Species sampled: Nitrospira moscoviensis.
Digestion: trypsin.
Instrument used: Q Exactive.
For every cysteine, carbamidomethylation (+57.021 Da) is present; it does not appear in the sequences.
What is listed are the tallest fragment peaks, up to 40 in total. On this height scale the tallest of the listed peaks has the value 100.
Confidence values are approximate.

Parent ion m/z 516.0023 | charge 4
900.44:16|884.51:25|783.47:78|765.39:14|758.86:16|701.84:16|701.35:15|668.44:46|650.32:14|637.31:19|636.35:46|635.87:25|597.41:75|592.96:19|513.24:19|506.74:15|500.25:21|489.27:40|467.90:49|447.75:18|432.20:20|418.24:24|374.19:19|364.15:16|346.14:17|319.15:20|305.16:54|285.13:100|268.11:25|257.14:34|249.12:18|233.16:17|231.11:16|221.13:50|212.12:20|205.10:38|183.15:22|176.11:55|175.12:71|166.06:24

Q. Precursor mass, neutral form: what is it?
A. 2059.980 Da; that is (m/z − 1.00728) times 4.

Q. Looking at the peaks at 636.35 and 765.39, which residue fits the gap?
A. Subtraction gives 129.04, which matches the residue mass of glutamate (E) (129.04).

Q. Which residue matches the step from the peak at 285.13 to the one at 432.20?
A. Taking the difference yields 147.07, in agreement with phenylalanine (F), residue mass 147.07.

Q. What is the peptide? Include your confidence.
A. FHFLDVREDHEFAKDR, very strong, 99%

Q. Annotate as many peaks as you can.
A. 175.12 y1, 257.14 a2, 285.13 b2, 374.19 y6-H2O²⁺, 418.24 y3, 432.20 b3, 467.90 y11³⁺, 489.27 y4, 500.25 DVRE internal, 513.24 HFLD internal, 592.96 y14³⁺, 636.35 y5, 701.35 y11²⁺, 758.86 y12²⁺, 765.39 y6